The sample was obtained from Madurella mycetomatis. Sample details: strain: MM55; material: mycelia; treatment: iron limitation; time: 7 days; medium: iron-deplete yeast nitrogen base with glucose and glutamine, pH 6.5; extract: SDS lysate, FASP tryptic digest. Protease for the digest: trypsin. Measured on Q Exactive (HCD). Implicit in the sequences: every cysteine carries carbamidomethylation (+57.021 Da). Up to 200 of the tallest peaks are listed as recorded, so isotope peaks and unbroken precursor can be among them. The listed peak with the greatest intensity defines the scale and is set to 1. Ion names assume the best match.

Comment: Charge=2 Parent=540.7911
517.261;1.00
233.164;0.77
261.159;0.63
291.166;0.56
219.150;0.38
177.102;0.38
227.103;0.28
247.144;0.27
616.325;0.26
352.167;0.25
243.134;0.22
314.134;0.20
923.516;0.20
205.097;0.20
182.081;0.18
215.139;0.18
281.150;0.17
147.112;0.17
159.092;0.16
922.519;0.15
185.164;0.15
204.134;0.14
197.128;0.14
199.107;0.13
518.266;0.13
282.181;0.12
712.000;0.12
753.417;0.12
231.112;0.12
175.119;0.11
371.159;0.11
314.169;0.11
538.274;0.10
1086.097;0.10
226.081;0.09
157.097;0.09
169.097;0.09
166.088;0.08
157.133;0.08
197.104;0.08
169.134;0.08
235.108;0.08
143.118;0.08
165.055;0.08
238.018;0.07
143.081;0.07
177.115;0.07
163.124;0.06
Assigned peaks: 147.112 -> y1 | 177.102 -> a2 | 204.134 -> y2 | 205.097 -> b2 | 291.166 -> y3 | 314.134 -> internal PES | 352.167 -> b3 | 517.261 -> y5 | 518.266 -> y5 isotope | 616.325 -> y6
Putative peptide: GFFLVPESGK
ID confidence: secure, 99%
PTMs: none
Formula: C52H77N11O14
Mass error: +2.3 ppm
Explained intensity: 35%
Backbone bonds with an ion: 7 of 9
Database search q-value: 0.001
From protein: Pre-mRNA-processing-splicing factor 8 (MMYC01_208153, A0A175VTD3)
Protein positions: 2307-2316
Protein's organism: Madurella mycetomatis
Precursor neutral mass: 1079.568 Da
Stretches of unproven order: G1-F2, P6-E7